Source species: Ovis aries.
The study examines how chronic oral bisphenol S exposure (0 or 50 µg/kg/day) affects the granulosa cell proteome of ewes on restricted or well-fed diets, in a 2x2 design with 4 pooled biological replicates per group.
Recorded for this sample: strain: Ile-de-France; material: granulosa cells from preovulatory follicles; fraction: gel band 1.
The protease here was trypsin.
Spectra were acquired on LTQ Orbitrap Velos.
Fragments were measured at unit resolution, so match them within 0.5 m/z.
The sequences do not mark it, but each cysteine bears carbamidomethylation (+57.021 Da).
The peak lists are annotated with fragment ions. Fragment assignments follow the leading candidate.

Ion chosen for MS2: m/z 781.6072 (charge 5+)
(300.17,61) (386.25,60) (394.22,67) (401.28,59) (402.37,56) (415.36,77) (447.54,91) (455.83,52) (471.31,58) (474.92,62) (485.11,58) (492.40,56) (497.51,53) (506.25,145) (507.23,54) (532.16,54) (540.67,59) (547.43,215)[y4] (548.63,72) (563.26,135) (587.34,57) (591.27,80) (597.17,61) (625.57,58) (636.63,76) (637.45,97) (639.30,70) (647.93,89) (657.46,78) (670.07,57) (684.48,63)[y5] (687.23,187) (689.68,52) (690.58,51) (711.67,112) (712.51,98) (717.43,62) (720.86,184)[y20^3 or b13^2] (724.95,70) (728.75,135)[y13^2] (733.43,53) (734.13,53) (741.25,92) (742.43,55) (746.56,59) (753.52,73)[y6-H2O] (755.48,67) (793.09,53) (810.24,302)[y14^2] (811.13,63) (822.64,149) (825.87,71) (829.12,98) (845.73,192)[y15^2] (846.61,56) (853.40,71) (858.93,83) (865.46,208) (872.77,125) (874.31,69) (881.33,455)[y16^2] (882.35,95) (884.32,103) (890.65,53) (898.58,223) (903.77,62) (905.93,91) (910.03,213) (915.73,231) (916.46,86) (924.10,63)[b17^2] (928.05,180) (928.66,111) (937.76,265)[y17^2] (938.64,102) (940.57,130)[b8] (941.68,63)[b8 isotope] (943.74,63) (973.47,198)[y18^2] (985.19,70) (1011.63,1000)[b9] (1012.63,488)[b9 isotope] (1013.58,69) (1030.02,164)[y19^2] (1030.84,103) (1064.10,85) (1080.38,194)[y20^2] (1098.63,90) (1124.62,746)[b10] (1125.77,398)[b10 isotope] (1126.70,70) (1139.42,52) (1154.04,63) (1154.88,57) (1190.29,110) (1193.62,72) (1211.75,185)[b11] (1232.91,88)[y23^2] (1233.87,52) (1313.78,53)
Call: ADIFLHENALSTQSAFTLAIAAYALSLGDKSHPQFR
Assignment confidence: secure, 99%
Modifications: none
Mass error: +1.0 ppm
Bonds covered: 15 of 35
Order not shown by the fragments: A1-N8, T12-Q13, S14-F16, A24-S31, P33-R36